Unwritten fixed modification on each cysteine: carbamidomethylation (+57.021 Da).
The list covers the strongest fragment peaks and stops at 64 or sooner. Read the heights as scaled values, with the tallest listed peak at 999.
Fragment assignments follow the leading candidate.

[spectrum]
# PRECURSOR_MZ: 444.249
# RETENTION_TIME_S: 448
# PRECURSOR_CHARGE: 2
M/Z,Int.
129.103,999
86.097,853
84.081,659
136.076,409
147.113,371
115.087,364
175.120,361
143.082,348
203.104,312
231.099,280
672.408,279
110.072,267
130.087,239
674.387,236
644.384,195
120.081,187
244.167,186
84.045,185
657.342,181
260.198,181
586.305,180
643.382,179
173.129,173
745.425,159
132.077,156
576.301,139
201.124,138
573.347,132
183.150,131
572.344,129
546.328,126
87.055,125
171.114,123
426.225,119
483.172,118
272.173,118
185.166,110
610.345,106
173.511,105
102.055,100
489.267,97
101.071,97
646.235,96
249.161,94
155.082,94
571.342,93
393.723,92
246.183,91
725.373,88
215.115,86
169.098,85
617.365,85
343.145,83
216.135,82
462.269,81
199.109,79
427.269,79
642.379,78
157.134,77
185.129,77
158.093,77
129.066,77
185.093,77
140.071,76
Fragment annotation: y1-H2O = 129.103 | imm(L/I) = 86.097 | imm(K-NH3) = 84.081 | y1 = 147.113 | y1-NH3 = 130.087 | y6 = 576.301 | a2 = 171.114 | y5 = 489.267 | y8^2 = 393.723 | y2-H2O = 216.135 | b2 = 199.109
Plausible peptides:
  TPISPGTSK (0.99)
Modified residues: none
Formula: C38H66N10O14
Monoisotopic mass: 886.4760 Da
Explained intensity: 32%
Observed mass: 886.483 Da
Order not fixed by the main ion series: P5-S8

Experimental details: Origin (species): Saccharomyces cerevisiae. Conditions of this sample: method: nano C18 LC, Orbitrap Fusion DDA, label-free. Proteins were proteolysed with trypsin. Fragmentation technique: HCD.